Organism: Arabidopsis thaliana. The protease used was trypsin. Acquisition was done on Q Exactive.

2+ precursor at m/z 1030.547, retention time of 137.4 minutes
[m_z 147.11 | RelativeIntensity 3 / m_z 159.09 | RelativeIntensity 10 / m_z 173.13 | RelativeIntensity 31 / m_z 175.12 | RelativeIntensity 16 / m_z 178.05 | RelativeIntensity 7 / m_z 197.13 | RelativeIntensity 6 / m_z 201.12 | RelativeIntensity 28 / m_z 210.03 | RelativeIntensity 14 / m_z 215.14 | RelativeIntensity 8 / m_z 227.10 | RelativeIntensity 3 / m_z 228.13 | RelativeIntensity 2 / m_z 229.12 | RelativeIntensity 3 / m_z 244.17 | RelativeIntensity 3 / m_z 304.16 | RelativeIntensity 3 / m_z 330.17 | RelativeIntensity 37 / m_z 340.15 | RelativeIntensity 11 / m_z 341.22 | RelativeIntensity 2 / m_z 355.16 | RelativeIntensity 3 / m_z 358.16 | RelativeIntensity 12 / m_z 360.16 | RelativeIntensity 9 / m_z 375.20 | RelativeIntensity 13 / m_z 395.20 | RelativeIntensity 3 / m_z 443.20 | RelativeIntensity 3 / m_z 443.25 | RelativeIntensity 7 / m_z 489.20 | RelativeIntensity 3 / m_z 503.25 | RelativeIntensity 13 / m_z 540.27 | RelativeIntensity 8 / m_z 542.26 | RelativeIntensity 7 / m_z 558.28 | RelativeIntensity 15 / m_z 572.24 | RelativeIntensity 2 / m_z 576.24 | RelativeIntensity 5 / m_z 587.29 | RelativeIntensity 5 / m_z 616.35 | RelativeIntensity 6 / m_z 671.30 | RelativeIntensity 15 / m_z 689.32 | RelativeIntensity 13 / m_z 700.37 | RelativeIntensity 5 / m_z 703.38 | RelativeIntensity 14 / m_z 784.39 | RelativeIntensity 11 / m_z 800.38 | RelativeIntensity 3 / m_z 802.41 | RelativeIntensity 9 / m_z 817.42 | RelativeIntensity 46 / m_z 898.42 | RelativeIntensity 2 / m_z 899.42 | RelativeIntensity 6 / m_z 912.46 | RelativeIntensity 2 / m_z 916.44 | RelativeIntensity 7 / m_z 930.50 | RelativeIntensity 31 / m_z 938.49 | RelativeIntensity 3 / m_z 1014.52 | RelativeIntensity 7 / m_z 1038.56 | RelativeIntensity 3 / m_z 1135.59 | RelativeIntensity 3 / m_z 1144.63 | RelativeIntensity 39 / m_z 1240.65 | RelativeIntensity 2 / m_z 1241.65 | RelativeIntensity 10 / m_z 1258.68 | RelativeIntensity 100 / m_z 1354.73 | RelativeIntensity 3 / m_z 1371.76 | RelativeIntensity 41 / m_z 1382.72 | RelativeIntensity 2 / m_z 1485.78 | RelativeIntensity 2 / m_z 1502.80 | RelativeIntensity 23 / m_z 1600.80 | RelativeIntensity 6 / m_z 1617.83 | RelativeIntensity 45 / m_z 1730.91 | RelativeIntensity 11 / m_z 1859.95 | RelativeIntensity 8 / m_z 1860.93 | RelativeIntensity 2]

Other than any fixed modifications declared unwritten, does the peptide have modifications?
No reportable modification.

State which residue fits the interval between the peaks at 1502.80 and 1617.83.
The step is 115.03; aspartate (D) has residue mass 115.03 and matches it.

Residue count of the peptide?
It contains 18 residues.

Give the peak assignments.
* 175.12 = y1
* 304.16 = y2
* 375.20 = y3
* 503.25 = y4
* 616.35 = y5
* 703.38 = y6
* 817.42 = y7
* 930.50 = y8
* 1144.63 = y10
* 1258.68 = y11
* 1371.76 = y12
* 1502.80 = y13
* 1617.83 = y14
* 1730.91 = y15
* 1859.95 = y16
* 201.12 = b2
* 330.17 = b3
* 443.25 = b4
* 558.28 = b5
* 689.32 = b6
* 802.41 = b7
* 916.44 = b8
* 800.38 = y7-17
* 1014.52 = y9-17
* 1241.65 = y11-17
* 1354.73 = y12-17
* 1485.78 = y13-17
* 1600.80 = y14-17
* 540.27 = b5-18
* 671.30 = b6-18
* 784.39 = b7-18
* 899.42 = b8-17
* 173.13 = a2
* 197.13 = int. IT-18
* 215.14 = int. IT
* 228.13 = int. LN
* 229.12 = int. VE
* 340.15 = int. EID-18
* 341.22 = int. LNI
* 358.16 = int. EID
* 360.16 = int. IDM
* 489.20 = int. EIDM

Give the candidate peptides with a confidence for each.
{"TVEIDMLNITINSLQAER": "90%"}

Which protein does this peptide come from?
Protein CHUP1, chloroplastic (CHUP1, Q9LI74), residues 176 to 193; it is shared, with other genes numbering 3.

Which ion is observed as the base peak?
Ion y11 is the peak at m/z 1258.68: the last 11 residues (NITINSLQAER), charge 1+.

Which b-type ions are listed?
b2, b3, b4, b5, b6, b7 and b8.

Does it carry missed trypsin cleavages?
Zero missed sites.